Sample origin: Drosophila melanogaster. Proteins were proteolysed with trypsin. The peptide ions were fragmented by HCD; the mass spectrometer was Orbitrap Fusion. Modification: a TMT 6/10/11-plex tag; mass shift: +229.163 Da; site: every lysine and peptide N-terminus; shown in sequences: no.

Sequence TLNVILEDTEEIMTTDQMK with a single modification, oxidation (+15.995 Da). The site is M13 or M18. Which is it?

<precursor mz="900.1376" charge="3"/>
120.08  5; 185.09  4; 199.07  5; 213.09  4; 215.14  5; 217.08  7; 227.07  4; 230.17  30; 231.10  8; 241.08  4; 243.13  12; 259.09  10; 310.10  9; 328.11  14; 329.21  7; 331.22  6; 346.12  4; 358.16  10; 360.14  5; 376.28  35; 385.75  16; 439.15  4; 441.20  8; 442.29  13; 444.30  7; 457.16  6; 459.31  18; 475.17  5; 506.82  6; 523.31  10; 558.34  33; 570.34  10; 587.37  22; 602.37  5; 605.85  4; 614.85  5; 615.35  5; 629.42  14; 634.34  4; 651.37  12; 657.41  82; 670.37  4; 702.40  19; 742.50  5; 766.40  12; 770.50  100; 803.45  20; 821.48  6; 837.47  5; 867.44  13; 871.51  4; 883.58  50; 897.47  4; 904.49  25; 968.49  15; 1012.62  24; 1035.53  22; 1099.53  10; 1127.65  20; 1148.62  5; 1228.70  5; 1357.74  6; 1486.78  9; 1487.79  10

Agreement with y3 at 651.37, y5 at 867.44 and y6 at 968.49 is found for M18 but not for M13. The modified residue is M18: TLNVILEDTEEIMTTDQM(ox)K.

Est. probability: 0.99
Peak identities:
376.28,y1
523.31,y2
651.37,y3
766.40,y4
867.44,y5
968.49,y6
1099.53,y7
331.22,b1
444.30,b2
558.34,b3
657.41,b4
770.50,b5
883.58,b6
1012.62,b7
1127.65,b8
1228.70,b9
1357.74,b10
1486.78,b11
459.31,y2-CH4SO
587.37,y3-CH4SO
634.34,y3-NH3
702.40,y4-CH4SO
803.45,y5-CH4SO
904.49,y6-CH4SO
1035.53,y7-CH4SO
1148.62,y8-CH4SO
629.42,a4
742.50,a5
199.07,internal DT-H2O
213.09,internal TE-H2O
215.14,internal LE-CO
217.08,internal DT
231.10,internal TE
241.08,internal EE-H2O
243.13,internal LE
259.09,internal EE
328.11,internal EDT-H2O
346.12,internal EDT
358.16,internal LED
360.14,internal TEE
475.17,internal EDTE
230.17,tag ion
1487.79,b11 iso1